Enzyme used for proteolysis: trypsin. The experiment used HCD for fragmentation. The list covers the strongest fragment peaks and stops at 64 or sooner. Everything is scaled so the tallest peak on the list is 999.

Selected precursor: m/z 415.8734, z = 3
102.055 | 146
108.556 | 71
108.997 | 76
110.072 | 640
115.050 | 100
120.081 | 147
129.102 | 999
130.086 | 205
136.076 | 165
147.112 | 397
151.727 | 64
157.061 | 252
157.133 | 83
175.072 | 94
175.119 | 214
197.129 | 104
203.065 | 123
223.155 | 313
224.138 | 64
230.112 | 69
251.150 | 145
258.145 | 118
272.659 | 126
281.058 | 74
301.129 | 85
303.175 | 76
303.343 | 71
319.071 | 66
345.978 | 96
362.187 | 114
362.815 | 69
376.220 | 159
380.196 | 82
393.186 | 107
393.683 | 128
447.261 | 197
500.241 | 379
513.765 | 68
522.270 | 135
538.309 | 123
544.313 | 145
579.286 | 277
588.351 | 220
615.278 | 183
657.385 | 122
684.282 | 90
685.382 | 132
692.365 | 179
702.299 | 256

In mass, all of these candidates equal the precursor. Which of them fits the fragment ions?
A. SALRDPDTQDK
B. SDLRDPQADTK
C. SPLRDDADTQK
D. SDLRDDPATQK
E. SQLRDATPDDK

D, i.e. SDLRDDPATQK. The b and y ions that match come to 1 for A, 3 for B, 2 for C, 8 for D and 1 for E.

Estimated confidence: high
What each peak is: 147.11 -> y1, 376.22 -> y3, 447.26 -> y4, 544.31 -> y5, 272.66 -> y5++, 522.27 -> y9++, 203.07 -> b2, 702.30 -> b6, 129.10 -> y1-H2O, 130.09 -> y1-NH3, 258.15 -> y2-NH3, 513.77 -> y9-NH3++, 684.28 -> b6-H2O, 175.07 -> a2